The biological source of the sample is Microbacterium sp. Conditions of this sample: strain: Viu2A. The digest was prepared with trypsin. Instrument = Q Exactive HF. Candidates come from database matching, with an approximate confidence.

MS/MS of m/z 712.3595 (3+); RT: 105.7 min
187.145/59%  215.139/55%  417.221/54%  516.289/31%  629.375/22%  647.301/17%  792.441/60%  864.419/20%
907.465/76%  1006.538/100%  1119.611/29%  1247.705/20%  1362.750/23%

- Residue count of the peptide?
  The peptide has 19 residues.

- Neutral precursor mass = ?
  Subtract 1.00728 from the m/z and multiply the result by 3: 2134.057 Da.

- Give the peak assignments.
  187.145 is a2, 215.139 is b2, 417.221 is y3, 516.289 is y4, 629.375 is y5, 792.441 is y6, 907.465 is y7, 1006.538 is y8, 1119.611 is y9, 1247.705 is y10, 1362.750 is y11

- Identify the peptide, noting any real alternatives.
  ITDEGDAADKLVDYLVQNR
Match confidence: 99%